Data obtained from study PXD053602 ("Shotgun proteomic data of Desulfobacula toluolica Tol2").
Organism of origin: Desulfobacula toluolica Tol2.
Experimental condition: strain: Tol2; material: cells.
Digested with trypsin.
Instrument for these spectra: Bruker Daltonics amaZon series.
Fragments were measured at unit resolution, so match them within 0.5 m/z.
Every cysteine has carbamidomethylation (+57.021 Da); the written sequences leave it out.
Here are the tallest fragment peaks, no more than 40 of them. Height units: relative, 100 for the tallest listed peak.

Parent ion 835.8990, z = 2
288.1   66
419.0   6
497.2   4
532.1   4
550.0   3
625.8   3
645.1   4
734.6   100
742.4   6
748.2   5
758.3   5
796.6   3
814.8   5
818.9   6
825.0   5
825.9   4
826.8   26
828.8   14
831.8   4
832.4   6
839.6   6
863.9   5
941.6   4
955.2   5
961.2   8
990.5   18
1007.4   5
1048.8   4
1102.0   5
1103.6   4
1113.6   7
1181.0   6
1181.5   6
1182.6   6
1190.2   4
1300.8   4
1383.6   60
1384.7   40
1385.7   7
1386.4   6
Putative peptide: SDMSFIGTWKDDIR
Probability: 0.90
Chemical formula: C73H111N19O24S
Theoretical neutral mass: 1669.7770 Da
Error: +3.9 ppm
Bond coverage: 5 of 13
Species: Desulfobacula toluolica
Residues the ladder does not order: S1-D2, M3-F5, G7-T8, W9-D12, I13-R14
Peak assignments: 288.1 y2 | 734.6 y12^2+ | 826.8 precursor-H2O^2+ | 832.4 y6 | 990.5 y8 | 1007.4 b9-H2O | 1103.6 y9 | 1383.6 b12 | 1384.7 b12 M+1